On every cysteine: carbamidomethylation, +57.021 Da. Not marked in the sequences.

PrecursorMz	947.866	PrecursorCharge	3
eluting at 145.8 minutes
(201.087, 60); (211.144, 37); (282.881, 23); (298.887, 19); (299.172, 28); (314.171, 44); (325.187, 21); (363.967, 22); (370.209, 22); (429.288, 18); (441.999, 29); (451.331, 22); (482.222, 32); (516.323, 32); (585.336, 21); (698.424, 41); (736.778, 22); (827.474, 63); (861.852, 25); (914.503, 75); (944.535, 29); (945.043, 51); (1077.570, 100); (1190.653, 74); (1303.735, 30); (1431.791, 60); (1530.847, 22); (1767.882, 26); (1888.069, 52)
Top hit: AEIANLQTIPLFVQLLYSPVDNVKR
Reliability: 0.90
PTMs: none
Monoisotopic mass: 2840.5800 Da
Matched intensity: 77%
Bonds covered: 11 of 24
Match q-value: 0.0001
Observed mass: 2840.576 Da
Order not shown by the fragments: A1-E2, A4-I9, P10-F12, P19-D21, N22-R25
Peak identities: 516.323: y4 | 827.474: y7 | 914.503: y8 | 1077.570: y9 | 1190.653: y10 | 1303.735: y11 | 1431.791: y12 | 1530.847: y13 | 1888.069: y16 | 944.535: y16++ | 201.087: b2 | 314.171: b3 | 482.222: b5-NH3 | 211.144: int(IP) | 299.172: int(IAN) | 585.336: int(PLFVQ) | 698.424: int(PLFVQL) | 945.043: y16++ 13C

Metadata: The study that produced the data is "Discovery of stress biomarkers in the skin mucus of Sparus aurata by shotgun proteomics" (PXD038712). Species sampled: Sparus aurata. Experimental condition: material: skin mucus; treatment: hypoxia. Proteolysis: trypsin. The peptides were measured on Q Exactive.